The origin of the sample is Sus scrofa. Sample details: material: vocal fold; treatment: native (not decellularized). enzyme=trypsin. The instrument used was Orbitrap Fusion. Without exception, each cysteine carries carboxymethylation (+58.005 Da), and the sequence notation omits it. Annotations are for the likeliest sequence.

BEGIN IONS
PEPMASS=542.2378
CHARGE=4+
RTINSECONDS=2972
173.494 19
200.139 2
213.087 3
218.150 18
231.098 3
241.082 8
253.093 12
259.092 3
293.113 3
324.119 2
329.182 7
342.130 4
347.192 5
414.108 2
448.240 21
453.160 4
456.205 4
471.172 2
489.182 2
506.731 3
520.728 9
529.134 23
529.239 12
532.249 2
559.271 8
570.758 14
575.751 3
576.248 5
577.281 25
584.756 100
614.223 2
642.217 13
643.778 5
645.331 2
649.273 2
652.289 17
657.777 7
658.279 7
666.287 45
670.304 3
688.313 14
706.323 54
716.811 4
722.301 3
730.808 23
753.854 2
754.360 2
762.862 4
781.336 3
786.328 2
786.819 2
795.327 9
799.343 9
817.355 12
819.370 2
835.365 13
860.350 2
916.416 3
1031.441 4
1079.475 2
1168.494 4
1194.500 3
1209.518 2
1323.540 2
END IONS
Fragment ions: 218.150 y2 +AK; 347.192 y3 +E; 448.240 y4 +T; 577.281 y5 +E; 706.323 y6 +E; 835.365 y7 +E; 762.862 y12^2; 253.093 b2 +HD; 414.108 b3 +C; 529.134 b4 +D; 642.217 b5 +L; 456.205 b7^2 +LR; 520.728 b8^2 +E; 1168.494 b9 +Q; 584.756 b9^2; 666.287 b10^2 +Y; 730.808 b11^2 +E; 795.327 b12^2 +E; 200.139 y2-18; 329.182 y3-18; 559.271 y5-18; 688.313 y6-18; 817.355 y7-18; 753.854 y12-18^2; 575.751 b9-18^2; 576.248 b9-17^2; 657.777 b10-17^2; 722.301 b11-17^2; 786.328 b12-18^2; 786.819 b12-17^2; 614.223 a5; 213.087 ET-18 internal; 231.098 ET internal; 241.082 EE-18 internal; 259.092 EE internal; 293.113 YE internal; 489.182 EEET internal; 658.279 b10-17^2 iso1; 754.360 y12-18^2 iso1
Peptide candidates:
  HDCDLLREQYEEETEAK | 99%
Theoretical neutral mass: 2164.9219 Da | Mass error: +0.1 ppm | Matched intensity: 79% | Bond coverage: 13 of 16 | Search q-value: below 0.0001 | Observed mass: 2164.922 Da | Residues whose order the peaks leave open: H1-D2, L6-R7, A16-K17